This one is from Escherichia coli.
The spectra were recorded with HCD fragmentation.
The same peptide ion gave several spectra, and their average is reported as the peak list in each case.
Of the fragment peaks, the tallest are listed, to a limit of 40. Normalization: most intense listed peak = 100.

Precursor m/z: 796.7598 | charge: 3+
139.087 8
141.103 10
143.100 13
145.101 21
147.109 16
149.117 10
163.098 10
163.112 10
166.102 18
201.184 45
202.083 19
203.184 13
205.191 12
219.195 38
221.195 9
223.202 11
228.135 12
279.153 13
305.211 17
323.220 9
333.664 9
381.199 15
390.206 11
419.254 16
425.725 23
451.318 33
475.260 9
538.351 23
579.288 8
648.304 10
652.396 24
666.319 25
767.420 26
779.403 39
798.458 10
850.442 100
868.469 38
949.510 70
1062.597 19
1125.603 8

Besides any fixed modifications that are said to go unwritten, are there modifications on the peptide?
Yes, it carries an iTRAQ 8-plex tag on the N-terminus, carbamidomethylation on C2 and an iTRAQ 8-plex tag on K17.

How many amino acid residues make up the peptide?
Length: 17 residues.

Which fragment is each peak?
451.318 y1; 538.351 y2; 652.396 y3; 767.420 y4; 868.469 y5; 1125.603 y8; 419.254 b1; 579.288 b2; 666.319 b3; 779.403 b4; 850.442 b5; 949.510 b6; 1062.597 b7; 648.304 b3-H2O; 202.083 int NS; 228.135 int LN; 305.211 cleaved tag

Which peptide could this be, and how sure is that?
(itraq8)-NC(cam)SLAVLNSGSLTDNSK(itraq8) 99%

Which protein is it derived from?
Pyrimidine/purine nucleotide 5'-monophosphate nucleosidase (ppnN, P0ADR8), residues 36 to 52.